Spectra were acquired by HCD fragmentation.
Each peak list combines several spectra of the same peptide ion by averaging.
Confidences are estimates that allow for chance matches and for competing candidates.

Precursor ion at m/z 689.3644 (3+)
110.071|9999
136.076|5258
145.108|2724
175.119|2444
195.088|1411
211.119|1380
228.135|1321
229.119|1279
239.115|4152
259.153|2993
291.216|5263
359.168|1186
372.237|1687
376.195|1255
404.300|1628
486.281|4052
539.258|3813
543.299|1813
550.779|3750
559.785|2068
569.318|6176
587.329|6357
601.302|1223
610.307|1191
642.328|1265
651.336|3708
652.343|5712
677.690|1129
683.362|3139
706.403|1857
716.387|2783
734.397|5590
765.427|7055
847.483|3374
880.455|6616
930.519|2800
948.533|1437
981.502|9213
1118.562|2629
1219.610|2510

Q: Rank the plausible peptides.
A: [iTRAQ4plex]-NLNTFITHTDILYNSR
Assignment confidence: 99%

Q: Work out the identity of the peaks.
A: imm. H at 110.071; imm. Y at 136.076; whole tag at 145.108; y1 at 175.119; int. TH-CO at 211.119; int. LN at 228.135; int. DI at 229.119; int. TH at 239.115; b1 at 259.153; y3-NH3 at 359.168; b2 at 372.237; y3 at 376.195; b3 at 486.281; y4 at 539.258; b8++ at 543.299; y9-H2O++ at 550.779; y9++ at 559.785; b4-H2O at 569.318; b4 at 587.329; y10-H2O++ at 601.302; y10++ at 610.307; b10-H2O++ at 642.328; b10++ at 651.336; y5 at 652.343; p-H2O+++ at 683.362; a5 at 706.403; b5-H2O at 716.387; b5 at 734.397; y6 at 765.427; b6 at 847.483; y7 at 880.455; b7-H2O at 930.519; b7 at 948.533; y8 at 981.502; y9 at 1118.562; y10 at 1219.610

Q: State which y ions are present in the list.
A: y1, y3, y4, y5, y6, y7, y8, y9 and y10.

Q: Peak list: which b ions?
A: b1, b2, b3, b4, b5, b6, b7, b8 and b10.

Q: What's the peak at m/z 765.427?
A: What appears at m/z 765.427 is y6, namely the last 6 residues (ILYNSR), charge 1+.